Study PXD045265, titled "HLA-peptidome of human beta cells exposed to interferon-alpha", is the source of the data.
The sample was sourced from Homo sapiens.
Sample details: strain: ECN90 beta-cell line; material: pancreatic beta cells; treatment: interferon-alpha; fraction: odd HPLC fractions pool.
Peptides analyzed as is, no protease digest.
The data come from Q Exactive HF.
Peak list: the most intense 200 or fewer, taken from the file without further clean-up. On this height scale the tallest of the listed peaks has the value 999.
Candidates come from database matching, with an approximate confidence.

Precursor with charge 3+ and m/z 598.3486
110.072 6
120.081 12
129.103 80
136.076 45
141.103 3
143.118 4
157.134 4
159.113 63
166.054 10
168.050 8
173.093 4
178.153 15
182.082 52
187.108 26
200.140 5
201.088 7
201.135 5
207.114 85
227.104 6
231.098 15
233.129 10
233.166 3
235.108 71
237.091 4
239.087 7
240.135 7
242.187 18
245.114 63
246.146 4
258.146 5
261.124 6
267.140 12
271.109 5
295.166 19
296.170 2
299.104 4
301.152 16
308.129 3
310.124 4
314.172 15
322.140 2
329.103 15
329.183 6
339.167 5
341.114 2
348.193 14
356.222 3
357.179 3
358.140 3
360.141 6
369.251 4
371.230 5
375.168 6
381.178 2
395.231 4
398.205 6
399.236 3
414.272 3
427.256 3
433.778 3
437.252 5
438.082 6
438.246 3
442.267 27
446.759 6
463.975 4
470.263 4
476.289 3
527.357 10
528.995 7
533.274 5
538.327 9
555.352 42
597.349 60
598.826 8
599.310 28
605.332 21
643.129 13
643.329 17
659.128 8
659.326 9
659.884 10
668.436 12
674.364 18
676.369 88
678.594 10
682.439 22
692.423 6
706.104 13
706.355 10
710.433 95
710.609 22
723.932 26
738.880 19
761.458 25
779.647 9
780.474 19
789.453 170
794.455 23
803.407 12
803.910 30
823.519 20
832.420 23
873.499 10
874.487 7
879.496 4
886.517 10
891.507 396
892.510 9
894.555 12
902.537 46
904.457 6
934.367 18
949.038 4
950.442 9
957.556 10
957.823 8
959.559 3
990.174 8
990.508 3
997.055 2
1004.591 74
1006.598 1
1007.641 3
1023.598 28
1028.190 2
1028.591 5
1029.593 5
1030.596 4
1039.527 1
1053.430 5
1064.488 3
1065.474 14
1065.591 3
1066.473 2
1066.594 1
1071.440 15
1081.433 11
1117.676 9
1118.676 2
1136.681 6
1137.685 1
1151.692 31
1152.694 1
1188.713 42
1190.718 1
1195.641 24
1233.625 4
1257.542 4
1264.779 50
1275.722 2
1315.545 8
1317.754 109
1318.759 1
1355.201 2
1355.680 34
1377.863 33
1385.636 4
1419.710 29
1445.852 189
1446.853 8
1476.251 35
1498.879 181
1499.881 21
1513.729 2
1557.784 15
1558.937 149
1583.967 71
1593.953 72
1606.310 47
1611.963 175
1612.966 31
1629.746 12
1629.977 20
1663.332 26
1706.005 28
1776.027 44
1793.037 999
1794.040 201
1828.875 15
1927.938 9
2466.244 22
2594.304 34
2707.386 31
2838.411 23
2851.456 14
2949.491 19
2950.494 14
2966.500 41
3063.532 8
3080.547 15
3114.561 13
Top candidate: SFIKEAILPSRQKIY - high, 99%
Monoisotopic mass: 1792.0247 Da; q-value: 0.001; Source protein: Protein TEX261 (TEX261, Q6UWH6); Position in protein: 182-196; Organism: Homo sapiens; Neutral mass: 1792.024 Da
Fragment matches:
120.081	imm F
136.076	imm Y
173.093	internal EA-CO
182.082	y1
201.088	internal EA
207.114	a2
235.108	b2
240.135	internal KE-H2O
242.187	internal IK
258.146	internal KE
295.166	y2
296.170	y2 M+1
314.172	internal EAI
329.183	internal KEA
348.193	b3
371.230	internal IKE
395.231	b7++
427.256	internal EAIL
437.252	y7-H2O++
442.267	internal IKEA
476.289	b4
597.349	internal PSRQK
605.332	b5
676.369	b6
710.433	internal PSRQKI
761.458	a7
789.453	b7
794.455	y6
873.499	y7-H2O
874.487	y7-NH3
891.507	y7
892.510	y7 M+1
902.537	b8
1004.591	y8
1117.676	y9
1118.676	y9 M+1
1188.713	y10
1317.754	y11
1318.759	y11 M+1
1445.852	y12
1446.853	y12 M+1
1498.879	b13
1499.881	b13 M+1
1558.937	y13
1583.967	a14
1593.953	b14-H2O
1611.963	b14
1612.966	b14 M+1
1706.005	y14
1793.037	parent
1794.040	parent M+1
Looks chimeric with: RELFQEM[Oxidation]NI [z=2] - y2 246.146, b3 399.236, b5 674.364, b6 803.407, b7 950.442, b8 1064.488